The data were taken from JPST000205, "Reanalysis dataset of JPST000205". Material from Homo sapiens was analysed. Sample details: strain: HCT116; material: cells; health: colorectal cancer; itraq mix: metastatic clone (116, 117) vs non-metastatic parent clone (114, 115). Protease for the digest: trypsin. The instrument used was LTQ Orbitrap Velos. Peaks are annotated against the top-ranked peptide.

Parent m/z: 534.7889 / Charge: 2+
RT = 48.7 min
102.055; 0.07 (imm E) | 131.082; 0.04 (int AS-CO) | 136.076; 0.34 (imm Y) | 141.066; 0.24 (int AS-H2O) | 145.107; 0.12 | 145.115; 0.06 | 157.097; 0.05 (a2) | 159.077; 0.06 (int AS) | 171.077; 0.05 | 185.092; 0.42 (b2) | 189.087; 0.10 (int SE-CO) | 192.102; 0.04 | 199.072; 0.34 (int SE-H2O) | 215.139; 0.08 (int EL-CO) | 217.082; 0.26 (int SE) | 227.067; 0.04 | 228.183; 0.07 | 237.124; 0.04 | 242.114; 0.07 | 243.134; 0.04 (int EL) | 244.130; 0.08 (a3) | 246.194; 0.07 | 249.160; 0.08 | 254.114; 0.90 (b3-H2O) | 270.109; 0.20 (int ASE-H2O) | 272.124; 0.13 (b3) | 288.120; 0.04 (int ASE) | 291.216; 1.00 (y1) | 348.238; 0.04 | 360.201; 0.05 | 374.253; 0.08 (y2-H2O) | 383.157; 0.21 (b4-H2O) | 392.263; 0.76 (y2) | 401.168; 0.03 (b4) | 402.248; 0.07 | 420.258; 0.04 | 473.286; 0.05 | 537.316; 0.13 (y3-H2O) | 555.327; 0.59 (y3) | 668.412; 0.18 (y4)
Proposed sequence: (+42.01)-AASELYTK(+144.10) (99%)
Modifications: acetylation on the N-terminus and an iTRAQ 4-plex tag on K8
Elemental formula: C45[13C]3H77N10[15N]O16
Mass error: +1.1 ppm
Explained intensity: 88%
Bonds covered: 6 of 7
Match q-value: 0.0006
From protein: Unconventional myosin-Va (MYO5A, Q9Y4I1)
Residues the ladder does not order: A1-A2